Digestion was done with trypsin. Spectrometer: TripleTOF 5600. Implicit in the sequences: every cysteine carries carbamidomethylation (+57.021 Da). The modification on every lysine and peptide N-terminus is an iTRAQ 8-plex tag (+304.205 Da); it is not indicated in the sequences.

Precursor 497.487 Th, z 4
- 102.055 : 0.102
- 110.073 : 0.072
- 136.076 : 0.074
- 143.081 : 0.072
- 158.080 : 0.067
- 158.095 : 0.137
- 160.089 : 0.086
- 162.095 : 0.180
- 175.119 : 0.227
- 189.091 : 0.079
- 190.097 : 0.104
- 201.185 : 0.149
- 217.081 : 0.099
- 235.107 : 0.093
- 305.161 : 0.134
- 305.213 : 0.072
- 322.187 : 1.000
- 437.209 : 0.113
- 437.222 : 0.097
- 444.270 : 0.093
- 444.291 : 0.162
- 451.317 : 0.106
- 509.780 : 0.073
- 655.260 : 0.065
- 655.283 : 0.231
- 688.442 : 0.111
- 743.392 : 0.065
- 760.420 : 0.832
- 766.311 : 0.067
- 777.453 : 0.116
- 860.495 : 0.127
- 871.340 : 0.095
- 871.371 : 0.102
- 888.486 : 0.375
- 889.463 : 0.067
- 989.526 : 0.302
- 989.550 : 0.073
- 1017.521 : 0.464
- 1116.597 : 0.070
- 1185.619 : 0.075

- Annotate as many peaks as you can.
  175.119 is y_1 +R, 322.187 is y_2 +F, 437.209 is y_3 +D, 655.283 is y_5 +SM, 871.371 is y_7 +SE, 760.420 is b_4, 888.486 is b_5 +Q, 1017.521 is b_6 +E, 1116.597 is b_7 +V, 158.095 is y_1-NH3, 305.161 is y_2-NH3, 766.311 is y_6-H2O, 743.392 is b_4-NH3, 1185.619 is b_8-H2O, 860.495 is a_5, 989.526 is a_6, 217.081 is int SE, 102.055 is imm(E), 305.213 is cleaved tag

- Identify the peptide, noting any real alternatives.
  RPSDQEVSESMDFR
Reliability: firm, 99%

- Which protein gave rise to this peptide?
  RHD domain-containing protein (REL, A0ABI7VR24), residues 265 to 278.

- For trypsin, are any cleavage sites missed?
  It has none.